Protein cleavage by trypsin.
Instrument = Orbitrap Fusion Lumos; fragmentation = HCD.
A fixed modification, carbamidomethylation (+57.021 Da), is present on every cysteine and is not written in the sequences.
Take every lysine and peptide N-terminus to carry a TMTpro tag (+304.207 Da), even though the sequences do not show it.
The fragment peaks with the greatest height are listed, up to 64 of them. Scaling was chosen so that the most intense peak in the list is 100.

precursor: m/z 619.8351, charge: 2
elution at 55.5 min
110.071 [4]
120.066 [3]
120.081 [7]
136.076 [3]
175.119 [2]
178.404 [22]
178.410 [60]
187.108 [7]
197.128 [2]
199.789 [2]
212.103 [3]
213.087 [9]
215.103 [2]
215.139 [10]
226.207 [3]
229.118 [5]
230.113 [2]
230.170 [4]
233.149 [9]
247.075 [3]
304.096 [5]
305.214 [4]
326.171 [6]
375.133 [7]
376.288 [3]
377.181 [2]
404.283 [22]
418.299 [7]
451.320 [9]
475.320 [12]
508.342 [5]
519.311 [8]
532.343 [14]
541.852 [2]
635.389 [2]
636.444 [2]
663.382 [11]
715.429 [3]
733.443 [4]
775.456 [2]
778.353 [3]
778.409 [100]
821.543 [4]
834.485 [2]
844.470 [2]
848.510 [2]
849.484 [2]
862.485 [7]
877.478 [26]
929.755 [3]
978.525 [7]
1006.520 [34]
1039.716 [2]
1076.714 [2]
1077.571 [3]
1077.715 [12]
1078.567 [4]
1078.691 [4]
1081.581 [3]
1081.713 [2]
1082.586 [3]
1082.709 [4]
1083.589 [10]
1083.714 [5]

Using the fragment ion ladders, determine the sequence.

For precursor m/z 619.8351 and charge 2+: neutral mass 1237.656 Da.

From the N-terminus, the b series, with one proton (1.007) as its origin:
b1 404.283: +403.276 = V with the terminal +304.21
b2 475.320: +71.037 = A
b3 532.343: +57.023 = G
b4 663.382: +131.039 = M
b5 778.409: +115.027 = D
b6 877.478: +99.069 = V
b7 1006.520: +129.042 = E
(MH+ - H2O) less the final b ion: 214.13 = a gap consistent with L/I + T

So far the sequence reads VAGMDVE<gap 214.13>, with masses in place of the unread parts.

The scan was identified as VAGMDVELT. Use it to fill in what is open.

LT weighs 214.132, for the gap of 214.13.
The whole peptide comes to 1237.655 Da, against 1237.656 measured.

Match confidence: secure
Marked peaks: 120.066 (y1); 187.108 (internal DV-CO); 215.103 (internal DV); 215.139 (y2-H2O); 229.118 (internal VE); 233.149 (y2); 247.075 (internal MD); 304.096 (internal GMD); 305.214 (whole tag); 375.133 (internal AGMD); 376.288 (a1); 404.283 (b1); 475.320 (b2); 532.343 (b3); 635.389 (a4); 663.382 (b4); 778.409 (b5); 849.484 (a6); 877.478 (b6); 978.525 (a7); 1006.520 (b7)